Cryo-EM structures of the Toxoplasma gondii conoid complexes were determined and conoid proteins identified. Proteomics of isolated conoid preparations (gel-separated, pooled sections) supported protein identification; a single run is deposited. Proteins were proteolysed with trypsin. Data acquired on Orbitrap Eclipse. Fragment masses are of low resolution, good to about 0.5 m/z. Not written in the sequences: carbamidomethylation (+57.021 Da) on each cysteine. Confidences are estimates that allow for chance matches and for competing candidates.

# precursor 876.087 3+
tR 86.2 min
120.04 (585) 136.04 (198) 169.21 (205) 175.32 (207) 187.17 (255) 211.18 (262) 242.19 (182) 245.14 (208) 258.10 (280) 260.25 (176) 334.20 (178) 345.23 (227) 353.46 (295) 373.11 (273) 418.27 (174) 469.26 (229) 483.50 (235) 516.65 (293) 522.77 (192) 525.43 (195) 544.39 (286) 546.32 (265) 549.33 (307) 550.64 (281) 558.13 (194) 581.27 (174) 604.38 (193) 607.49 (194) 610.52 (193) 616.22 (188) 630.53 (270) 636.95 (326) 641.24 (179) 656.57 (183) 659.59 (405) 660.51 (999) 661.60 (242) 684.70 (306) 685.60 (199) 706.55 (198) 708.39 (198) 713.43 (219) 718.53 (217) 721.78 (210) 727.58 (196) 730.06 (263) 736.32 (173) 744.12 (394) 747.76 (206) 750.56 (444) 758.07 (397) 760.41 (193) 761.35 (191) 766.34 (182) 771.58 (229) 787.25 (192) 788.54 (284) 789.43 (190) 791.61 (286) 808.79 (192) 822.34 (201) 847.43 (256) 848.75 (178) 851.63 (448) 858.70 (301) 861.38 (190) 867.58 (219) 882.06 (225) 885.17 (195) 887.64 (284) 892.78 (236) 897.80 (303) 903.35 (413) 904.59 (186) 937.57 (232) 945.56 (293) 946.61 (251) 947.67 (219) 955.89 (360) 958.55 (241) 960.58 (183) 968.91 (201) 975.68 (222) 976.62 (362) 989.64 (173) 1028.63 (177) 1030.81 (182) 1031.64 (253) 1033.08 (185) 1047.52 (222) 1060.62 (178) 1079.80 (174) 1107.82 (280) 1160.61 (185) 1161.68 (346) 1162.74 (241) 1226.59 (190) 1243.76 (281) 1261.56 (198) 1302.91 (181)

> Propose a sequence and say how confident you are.
- LPVAYDPFQEFSDGNASQGGASQLK | 99%

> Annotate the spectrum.
- y7 or y14++, 660.51
- imm F, 120.04
- b8, 903.35
- b6, 659.59
- b5, 544.39
- y8, 788.54
- y5, 546.32
- b2, 211.18
- b9, 1031.64
- imm Y, 136.04
- b10, 1160.61
- y11, 1060.62
- y2, 260.25

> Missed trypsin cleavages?
Missed cleavages: none.

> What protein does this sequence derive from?
HECT-domain (Ubiquitin-transferase) domain-containing protein (TGME49_280660, S8GMU2), residues 10930 to 10954.